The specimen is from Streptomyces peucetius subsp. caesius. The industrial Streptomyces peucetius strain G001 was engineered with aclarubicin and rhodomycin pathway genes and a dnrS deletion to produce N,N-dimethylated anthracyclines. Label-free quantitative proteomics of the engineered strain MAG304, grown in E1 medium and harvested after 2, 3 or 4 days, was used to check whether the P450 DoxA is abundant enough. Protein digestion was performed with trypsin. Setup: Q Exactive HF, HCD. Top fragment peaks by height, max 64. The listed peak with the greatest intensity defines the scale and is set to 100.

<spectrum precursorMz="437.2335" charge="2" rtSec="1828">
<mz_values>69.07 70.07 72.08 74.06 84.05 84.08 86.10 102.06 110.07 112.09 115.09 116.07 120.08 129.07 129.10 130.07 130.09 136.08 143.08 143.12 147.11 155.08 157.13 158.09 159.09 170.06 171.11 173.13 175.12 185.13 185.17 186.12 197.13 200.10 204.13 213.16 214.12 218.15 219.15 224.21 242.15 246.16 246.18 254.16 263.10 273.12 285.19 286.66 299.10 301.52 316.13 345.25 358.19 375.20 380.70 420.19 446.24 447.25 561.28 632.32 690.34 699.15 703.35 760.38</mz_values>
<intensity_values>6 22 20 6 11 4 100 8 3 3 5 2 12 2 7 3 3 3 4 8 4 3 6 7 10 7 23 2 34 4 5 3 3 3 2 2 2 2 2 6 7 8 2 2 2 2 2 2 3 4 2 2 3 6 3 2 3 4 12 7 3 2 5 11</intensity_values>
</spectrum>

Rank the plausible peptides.
  IGAAWEAR | confident

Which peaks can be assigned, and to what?
| m/z | ion |
|---|---|
| 84.05 | Imm-E-H2O |
| 86.10 | Imm-L/I |
| 102.06 | Imm-E |
| 112.09 | Imm-R-NH3 |
| 115.09 | internal AA-CO |
| 129.07 | internal GA |
| 143.08 | internal AA |
| 143.12 | a2+ |
| 158.09 | y1-NH3+ |
| 159.09 | Imm-W |
| 171.11 | b2+ |
| 175.12 | y1+ |
| 200.10 | internal GAA |
| 242.15 | b3+ |
| 246.16 | y2+ |
| 316.13 | internal WE |
| 375.20 | y3+ |
| 561.28 | y4+ |
| 632.32 | y5+ |
| 703.35 | y6+ |
| 760.38 | y7+ |

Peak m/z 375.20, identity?
The identity of the m/z 375.20 peak is y3+: the last 3 residues (EAR), charge 1+.

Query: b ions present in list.
b2 and b3.